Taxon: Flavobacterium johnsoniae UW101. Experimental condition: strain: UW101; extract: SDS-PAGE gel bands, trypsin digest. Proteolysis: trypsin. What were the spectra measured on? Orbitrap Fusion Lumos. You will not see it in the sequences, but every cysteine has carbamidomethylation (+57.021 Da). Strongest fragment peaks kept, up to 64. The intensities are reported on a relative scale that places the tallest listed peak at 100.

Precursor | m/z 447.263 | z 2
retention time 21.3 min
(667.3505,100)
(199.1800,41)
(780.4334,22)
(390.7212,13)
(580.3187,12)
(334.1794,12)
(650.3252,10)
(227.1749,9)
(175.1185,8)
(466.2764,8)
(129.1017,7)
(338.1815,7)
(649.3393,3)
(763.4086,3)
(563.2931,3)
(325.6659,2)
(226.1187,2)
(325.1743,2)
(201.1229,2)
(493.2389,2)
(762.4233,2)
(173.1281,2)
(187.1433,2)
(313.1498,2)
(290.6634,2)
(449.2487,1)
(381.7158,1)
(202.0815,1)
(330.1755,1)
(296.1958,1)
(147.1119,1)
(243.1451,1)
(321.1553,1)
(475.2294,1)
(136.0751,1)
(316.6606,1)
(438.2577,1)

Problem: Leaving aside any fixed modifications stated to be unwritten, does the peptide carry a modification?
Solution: No, there is none to report.

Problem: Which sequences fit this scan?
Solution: LLSNKYR
How sure: 0.99
Runners-up: none

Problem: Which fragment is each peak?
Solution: 667.3505 -> y5 | 199.1800 -> a2 | 780.4334 -> y6 | 390.7212 -> y6++ | 580.3187 -> y4 | 334.1794 -> y5++ | 650.3252 -> y5-NH3 | 227.1749 -> b2 | 175.1185 -> y1 | 466.2764 -> y3 | 338.1815 -> y2 | 649.3393 -> y5-H2O | 763.4086 -> y6-NH3 | 563.2931 -> y4-NH3 | 325.6659 -> y5-NH3++ | 325.1743 -> y5-H2O++ | 201.1229 -> int. LS | 493.2389 -> int. SNKY | 762.4233 -> y6-H2O | 173.1281 -> int. LS-CO | 290.6634 -> y4++ | 449.2487 -> y3-NH3 | 381.7158 -> y6-H2O++ | 202.0815 -> int. SN | 330.1755 -> int. SNK | 296.1958 -> b3-H2O | 243.1451 -> int. NK | 321.1553 -> y2-NH3 | 136.0751 -> imm(Y) | 438.2577 -> p-H2O++